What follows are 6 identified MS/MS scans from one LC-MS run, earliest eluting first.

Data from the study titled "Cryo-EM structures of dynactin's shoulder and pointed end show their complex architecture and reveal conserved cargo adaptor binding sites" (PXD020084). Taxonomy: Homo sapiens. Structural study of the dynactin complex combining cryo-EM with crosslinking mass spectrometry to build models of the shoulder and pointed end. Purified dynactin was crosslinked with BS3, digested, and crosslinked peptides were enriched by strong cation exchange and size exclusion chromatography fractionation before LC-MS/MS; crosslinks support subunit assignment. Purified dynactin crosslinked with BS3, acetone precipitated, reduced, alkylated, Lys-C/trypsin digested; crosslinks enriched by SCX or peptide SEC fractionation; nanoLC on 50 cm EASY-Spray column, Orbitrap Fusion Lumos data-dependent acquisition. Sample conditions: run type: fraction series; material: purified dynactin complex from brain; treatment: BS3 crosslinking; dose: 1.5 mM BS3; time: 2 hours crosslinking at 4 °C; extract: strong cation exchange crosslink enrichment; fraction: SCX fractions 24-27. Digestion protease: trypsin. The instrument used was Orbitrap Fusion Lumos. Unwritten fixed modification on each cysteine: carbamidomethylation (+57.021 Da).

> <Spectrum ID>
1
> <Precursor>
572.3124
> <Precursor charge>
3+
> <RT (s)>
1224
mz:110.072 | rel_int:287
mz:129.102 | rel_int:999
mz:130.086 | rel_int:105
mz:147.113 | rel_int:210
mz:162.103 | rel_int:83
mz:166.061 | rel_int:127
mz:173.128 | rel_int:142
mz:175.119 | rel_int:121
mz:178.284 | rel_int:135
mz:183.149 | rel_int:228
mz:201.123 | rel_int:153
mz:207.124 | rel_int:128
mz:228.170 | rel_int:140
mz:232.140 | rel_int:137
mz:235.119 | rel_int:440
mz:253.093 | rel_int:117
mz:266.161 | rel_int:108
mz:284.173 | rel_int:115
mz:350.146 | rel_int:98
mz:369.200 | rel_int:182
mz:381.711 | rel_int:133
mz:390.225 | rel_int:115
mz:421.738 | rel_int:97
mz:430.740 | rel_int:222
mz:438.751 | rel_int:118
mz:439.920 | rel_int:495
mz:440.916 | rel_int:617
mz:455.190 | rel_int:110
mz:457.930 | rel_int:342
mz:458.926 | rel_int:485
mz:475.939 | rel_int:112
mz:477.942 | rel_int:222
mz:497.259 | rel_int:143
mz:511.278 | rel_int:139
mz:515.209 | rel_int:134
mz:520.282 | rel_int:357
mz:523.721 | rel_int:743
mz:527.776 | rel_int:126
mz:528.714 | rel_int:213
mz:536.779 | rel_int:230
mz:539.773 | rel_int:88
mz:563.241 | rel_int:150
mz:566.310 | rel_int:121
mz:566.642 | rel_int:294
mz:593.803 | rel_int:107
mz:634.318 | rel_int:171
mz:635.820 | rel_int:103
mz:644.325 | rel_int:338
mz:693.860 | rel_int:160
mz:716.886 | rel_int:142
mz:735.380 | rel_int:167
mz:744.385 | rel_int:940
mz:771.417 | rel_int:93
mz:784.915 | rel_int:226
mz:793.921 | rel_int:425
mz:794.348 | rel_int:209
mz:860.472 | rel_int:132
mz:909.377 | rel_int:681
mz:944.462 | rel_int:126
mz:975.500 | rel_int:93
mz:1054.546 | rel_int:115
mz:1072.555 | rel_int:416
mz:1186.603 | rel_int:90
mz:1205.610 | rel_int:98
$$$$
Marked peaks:
110.072  immonium H
129.102  y1-H2O
130.086  y1-NH3
147.113  y1
228.170  b2
266.161  y2-H2O
284.173  y2
421.738  y7-H2O 2+
430.740  y7 2+
527.776  y9-H2O 2+
536.779  y9 2+
566.310  parent-H2O 3+
566.642  parent-NH3 3+
593.803  y10 2+
635.820  y11-NH3 2+
644.325  y11 2+
693.860  y12 2+
735.380  y13-H2O 2+
744.385  y13 2+
784.915  b14 2+
793.921  y14 2+
860.472  y7
975.500  y8
1054.546  y9-H2O
1072.555  y9
1186.603  y10
Candidate sequences:
1) KVTVTNPDTGRYVHK (high)
Mass error: -0.5 ppm
Matched intensity: 43%
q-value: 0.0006

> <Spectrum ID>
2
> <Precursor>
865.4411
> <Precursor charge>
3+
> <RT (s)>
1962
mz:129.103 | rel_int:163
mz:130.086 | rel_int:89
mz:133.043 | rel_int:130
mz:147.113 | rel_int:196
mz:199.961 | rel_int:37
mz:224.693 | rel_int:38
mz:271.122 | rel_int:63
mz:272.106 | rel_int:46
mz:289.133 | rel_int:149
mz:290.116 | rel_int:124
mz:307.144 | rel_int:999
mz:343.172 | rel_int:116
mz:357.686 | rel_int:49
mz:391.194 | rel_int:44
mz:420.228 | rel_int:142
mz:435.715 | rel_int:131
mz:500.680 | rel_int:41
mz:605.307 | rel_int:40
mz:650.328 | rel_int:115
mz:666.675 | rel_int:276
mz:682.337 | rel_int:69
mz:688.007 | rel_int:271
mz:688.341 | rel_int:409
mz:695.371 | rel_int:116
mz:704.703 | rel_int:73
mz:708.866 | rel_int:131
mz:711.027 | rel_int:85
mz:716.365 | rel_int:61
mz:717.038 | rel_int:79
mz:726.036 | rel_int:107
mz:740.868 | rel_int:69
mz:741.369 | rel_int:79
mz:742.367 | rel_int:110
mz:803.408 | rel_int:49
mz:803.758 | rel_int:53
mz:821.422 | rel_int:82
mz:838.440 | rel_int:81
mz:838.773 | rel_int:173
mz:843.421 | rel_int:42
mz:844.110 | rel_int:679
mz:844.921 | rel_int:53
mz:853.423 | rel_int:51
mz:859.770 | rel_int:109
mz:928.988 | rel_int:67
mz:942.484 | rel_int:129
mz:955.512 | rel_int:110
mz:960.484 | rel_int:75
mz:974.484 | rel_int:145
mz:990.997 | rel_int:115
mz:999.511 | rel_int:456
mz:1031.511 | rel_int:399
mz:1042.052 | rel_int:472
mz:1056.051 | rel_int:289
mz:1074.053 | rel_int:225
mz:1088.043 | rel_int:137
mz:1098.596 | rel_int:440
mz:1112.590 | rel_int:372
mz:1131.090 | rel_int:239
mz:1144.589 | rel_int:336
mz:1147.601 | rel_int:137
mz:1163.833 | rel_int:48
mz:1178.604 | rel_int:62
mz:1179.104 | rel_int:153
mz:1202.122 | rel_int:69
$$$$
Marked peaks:
129.103  y1-H2O
130.086  y1-NH3
133.043  immonium C(cam)
147.113  y1
289.133  y2-H2O
290.116  y2-NH3
307.144  y2
343.172  b3
420.228  y3
435.715  b7 2+
605.307  b5
695.371  y11-H2O 2+
740.868  b12 2+
741.369  b12 2+ isotope
742.367  b6
844.110  parent-CH4SO 3+
853.423  b14 2+
859.770  parent-NH3 3+
974.484  b16 2+
1031.511  b17 2+
1088.043  b18 2+
1144.589  b19 2+
Candidate sequences:
1) ADRVYHQLM(ox)GHRPQLENLLCK (high)
Mass error: +0.3 ppm
Matched intensity: 43%
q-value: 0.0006

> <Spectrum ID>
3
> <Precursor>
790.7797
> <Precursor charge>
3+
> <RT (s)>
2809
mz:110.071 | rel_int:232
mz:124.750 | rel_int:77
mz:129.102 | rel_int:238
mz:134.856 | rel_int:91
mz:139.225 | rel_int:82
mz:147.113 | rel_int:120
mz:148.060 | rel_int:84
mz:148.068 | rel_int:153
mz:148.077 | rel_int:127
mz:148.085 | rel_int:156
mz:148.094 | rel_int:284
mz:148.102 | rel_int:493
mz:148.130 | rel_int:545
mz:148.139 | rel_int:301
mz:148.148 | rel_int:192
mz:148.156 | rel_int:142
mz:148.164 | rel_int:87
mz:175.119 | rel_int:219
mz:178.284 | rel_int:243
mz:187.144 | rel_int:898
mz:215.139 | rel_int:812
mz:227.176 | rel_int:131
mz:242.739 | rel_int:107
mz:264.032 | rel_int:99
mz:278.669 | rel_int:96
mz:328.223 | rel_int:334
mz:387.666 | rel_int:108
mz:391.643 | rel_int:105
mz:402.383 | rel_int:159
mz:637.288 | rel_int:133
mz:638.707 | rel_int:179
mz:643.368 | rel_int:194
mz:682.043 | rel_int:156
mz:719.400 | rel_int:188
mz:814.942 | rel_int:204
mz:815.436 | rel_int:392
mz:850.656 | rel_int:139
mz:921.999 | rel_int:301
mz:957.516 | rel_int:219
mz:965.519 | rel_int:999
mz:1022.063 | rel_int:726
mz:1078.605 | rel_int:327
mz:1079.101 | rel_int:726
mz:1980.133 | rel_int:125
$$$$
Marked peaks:
110.071  immonium H
175.119  y1
187.144  a2
215.139  b2
227.176  int(LL)
328.223  b3
643.368  y5
719.400  y18 3+
814.942  b14 2+
921.999  y15 2+
965.519  y16 2+
1022.063  y17 2+
1078.605  y18 2+
1079.101  y18 2+ isotope
Candidate sequences:
1) TLLISTLHRPMDLHVFHALR (fairly high)
Mass error: +0.8 ppm
Matched intensity: 54%
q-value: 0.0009

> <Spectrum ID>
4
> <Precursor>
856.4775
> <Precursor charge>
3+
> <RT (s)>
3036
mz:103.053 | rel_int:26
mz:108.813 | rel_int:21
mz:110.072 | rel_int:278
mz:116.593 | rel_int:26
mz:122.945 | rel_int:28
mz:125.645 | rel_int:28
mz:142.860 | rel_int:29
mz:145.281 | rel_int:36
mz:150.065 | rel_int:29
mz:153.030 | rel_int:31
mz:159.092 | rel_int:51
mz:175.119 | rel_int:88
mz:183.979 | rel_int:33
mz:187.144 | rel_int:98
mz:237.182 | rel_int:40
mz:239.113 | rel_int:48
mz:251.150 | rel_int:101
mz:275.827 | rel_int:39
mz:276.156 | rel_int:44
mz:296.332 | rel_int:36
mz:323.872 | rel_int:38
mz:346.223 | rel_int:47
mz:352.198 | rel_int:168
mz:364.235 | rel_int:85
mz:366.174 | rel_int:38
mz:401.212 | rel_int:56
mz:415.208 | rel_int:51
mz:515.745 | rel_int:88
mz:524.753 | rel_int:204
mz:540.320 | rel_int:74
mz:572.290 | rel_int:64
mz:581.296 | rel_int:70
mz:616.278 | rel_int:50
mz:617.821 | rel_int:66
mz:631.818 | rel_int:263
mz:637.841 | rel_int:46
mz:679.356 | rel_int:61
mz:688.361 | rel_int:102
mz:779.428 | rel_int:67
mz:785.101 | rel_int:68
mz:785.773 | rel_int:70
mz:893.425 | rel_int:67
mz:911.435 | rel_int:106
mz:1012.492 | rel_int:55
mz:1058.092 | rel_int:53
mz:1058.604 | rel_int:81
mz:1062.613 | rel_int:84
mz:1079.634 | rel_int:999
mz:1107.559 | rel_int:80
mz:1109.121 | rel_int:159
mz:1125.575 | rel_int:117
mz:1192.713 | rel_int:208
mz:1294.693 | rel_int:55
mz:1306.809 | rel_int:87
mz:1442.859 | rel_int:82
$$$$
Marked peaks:
110.072  immonium H
159.092  immonium W
175.119  y1
187.144  a2
239.113  int(HT)
251.150  int(LH)
352.198  b3
364.235  int(LHL)
540.320  y9 2+
631.818  b11 2+
679.356  b12-H2O 2+
688.361  b12 2+
785.101  y20 3+
1012.492  b9
1058.092  y18 2+
1062.613  y9-NH3
1079.634  y9
1107.559  b10-H2O
1125.575  b10
1192.713  y10
1442.859  y12
Candidate sequences:
1) TLHTTASNWLHLIPQTLSHLKR (fairly high)
Mass error: -1.0 ppm
Matched intensity: 62%
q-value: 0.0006

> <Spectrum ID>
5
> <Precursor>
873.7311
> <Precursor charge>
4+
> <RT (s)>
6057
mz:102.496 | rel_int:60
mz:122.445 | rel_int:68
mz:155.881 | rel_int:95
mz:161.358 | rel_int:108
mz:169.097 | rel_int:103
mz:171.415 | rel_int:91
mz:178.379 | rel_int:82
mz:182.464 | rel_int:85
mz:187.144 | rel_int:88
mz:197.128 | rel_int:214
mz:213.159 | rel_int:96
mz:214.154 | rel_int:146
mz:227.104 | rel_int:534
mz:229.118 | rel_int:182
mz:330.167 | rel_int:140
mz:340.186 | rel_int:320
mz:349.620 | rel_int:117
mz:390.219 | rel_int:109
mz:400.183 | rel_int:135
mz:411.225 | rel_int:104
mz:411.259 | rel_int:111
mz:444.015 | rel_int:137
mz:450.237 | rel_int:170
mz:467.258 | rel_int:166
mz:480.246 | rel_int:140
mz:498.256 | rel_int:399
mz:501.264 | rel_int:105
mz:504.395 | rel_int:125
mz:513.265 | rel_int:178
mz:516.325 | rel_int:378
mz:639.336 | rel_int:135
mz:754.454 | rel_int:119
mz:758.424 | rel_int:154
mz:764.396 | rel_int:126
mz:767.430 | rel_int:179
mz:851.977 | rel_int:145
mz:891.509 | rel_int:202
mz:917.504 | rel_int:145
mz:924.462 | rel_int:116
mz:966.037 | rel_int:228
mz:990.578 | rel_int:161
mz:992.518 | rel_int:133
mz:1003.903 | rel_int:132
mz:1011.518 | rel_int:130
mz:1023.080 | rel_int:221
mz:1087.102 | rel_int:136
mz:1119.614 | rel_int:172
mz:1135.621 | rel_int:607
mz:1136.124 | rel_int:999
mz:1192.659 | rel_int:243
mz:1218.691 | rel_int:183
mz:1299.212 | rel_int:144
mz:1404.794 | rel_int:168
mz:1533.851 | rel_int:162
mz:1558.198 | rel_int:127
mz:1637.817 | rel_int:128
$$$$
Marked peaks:
214.154  a2
330.167  int(TID)
340.186  int(LPE)
498.256  int(PATID)
513.265  b5
516.325  y5
639.336  int(PEIVEA)
758.424  y14-NH3 2+
764.396  b8-H2O
851.977  y16 2+
891.509  y8
966.037  y18 2+
990.578  y9
992.518  b10-H2O
1087.102  y20 2+
1119.614  y10
1135.621  y21 2+
1136.124  y21 2+ isotope
1218.691  y11
1299.212  y24 2+
Candidate sequences:
1) QLDGVPATIDVLPEIVEAVEGKVEVFLDGGVRK (fairly high)
Mass error: +0.9 ppm
Matched intensity: 50%
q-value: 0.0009

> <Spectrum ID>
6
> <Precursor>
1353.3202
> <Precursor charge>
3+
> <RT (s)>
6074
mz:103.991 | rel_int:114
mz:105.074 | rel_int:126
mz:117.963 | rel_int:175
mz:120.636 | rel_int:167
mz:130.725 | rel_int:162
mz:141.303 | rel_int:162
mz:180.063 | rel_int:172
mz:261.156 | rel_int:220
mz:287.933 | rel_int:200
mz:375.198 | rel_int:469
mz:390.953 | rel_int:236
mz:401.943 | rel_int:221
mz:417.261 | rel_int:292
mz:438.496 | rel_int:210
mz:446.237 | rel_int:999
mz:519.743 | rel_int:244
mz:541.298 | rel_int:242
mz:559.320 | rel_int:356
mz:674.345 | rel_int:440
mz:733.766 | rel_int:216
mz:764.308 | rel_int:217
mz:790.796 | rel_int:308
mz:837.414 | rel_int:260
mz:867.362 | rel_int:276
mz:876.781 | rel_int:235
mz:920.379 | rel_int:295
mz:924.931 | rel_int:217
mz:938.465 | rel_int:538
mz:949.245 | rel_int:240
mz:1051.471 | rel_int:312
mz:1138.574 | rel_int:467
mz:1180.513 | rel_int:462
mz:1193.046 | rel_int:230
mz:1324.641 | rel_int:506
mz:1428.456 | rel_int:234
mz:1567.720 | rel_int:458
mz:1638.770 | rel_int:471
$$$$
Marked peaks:
261.156  y2
375.198  y3
446.237  y4
559.320  y5
674.345  y6
837.414  y7
867.362  b8
920.379  b9-H2O
938.465  y8
1051.471  b10
1138.574  y10
1180.513  b11
1324.641  y12
1567.720  y14
1638.770  y15
Candidate sequences:
1) SFIM(ox)GADEALESELGLGELAGLTVANEADSLTYDIANNK (fairly high)
Mass error: +0.6 ppm
Matched intensity: 59%
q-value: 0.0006